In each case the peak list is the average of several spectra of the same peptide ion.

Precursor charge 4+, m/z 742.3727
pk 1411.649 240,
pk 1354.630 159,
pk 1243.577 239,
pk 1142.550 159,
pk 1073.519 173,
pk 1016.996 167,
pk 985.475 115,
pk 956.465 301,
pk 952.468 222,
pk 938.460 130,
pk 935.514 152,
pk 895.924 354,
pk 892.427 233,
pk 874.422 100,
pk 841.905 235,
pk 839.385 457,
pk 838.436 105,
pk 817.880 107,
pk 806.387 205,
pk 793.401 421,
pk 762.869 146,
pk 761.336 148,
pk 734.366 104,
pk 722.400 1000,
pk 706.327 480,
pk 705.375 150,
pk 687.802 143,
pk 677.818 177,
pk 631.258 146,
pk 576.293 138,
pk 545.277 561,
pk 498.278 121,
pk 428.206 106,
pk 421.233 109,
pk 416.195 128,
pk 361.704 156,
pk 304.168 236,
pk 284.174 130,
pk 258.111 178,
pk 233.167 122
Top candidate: GVFISYQNRHNMDDILQNVPNHNIK 90%
Mods: none | Chemical formula: C129H200N40O39S | Theoretical neutral mass: 2965.4617 Da | Backbone bonds with an ion: 7 of 24
Peak assignments:
  722.400 y6
  361.704 y6^2
  935.514 y8
  304.168 b3
  839.385 b14^2
  895.924 b15^2
  952.468 b16^2
  1073.519 b18^2
  705.375 y6-17
  892.427 b8-17
  576.293 internal-PNHNI

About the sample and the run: The origin of the sample is Escherichia coli. Fragmentation by HCD.